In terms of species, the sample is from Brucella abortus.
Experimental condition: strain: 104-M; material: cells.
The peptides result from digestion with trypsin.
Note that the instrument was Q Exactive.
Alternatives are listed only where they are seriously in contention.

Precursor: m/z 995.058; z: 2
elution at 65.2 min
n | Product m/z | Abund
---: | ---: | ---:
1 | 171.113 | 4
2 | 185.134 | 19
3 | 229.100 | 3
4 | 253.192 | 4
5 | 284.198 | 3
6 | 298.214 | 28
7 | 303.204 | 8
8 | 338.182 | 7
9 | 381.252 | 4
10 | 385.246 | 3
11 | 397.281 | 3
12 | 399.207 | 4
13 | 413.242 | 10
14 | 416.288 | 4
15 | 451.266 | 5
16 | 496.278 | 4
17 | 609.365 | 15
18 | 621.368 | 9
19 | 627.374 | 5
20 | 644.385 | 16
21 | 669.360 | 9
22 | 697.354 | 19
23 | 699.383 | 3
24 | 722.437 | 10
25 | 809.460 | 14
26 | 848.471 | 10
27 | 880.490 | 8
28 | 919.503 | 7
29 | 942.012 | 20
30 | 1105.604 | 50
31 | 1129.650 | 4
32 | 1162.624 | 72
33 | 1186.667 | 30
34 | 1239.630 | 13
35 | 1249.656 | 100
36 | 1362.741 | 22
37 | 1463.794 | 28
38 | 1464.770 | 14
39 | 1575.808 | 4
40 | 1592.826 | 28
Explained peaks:
171.113,internal GL
284.198,internal ALV
298.214,b3
338.182,y2
385.246,internal TGLL
397.281,b4
413.242,internal ALVE
451.266,y3
609.365,b6-18
621.368,y5
627.374,b6
722.437,b7-18
809.460,y7
880.490,y8
1105.604,y10
1162.624,y11
1249.656,y12
1362.741,y13
1463.794,y14
1575.808,y15-17
1592.826,y15
Proposed peptides:
#1 IALVETLSGPQASTGLLYR (99%)
PTMs: none
Elemental formula: C89H149N23O28
Calculated mass: 1988.0942 Da
Share of listed intensity explained: 69%
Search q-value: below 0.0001
Residues the ladder does not order: I1-L3, P10-Q11, S13-T14, G15-L16, Y18-R19